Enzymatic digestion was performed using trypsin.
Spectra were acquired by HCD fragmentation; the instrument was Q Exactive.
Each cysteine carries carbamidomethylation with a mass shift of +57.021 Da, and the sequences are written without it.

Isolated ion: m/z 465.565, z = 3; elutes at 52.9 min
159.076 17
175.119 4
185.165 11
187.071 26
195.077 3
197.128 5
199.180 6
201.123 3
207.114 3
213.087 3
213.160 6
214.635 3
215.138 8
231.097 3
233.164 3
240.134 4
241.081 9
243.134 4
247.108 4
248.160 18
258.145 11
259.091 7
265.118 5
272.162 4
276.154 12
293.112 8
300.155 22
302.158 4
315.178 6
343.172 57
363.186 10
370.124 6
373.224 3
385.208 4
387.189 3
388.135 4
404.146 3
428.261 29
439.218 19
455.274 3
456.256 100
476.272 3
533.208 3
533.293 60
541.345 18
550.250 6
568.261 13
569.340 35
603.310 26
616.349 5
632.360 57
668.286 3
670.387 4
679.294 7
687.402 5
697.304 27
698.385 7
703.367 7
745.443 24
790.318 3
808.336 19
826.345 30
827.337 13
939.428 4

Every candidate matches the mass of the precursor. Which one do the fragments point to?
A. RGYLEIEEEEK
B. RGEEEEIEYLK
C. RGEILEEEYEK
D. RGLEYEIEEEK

Best fit: C

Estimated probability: 0.99
Annotated peaks: [(215.138, "int(EI-CO)"), (231.097, "int(EE-CO)"), (241.081, "int(EE-H2O)"), (243.134, "int(EI)"), (258.145, "y2-H2O+"), (259.091, "int(EE)"), (265.118, "int(EY-CO)"), (276.154, "y2+"), (293.112, "int(EY)"), (315.178, "a3+"), (343.172, "b3+"), (370.124, "int(EEE-H2O)"), (388.135, "int(EEE)"), (428.261, "a4+"), (439.218, "y3+"), (456.256, "b4+"), (541.345, "a5+"), (550.250, "y4-H2O+"), (568.261, "y4+"), (569.340, "b5+"), (670.387, "a6+"), (679.294, "y5-H2O+"), (697.304, "y5+"), (698.385, "b6+"), (808.336, "y6-H2O+"), (826.345, "y6+"), (939.428, "y7+")]
Apparently also in the isolation window: GEIVGIDTK (2+), giving b2+ 187.071, y2+ 248.160, b3+ 300.155, y3+ 363.186, y4+ 476.272, y5+ 533.293, y6+ 632.360, y7+ 745.443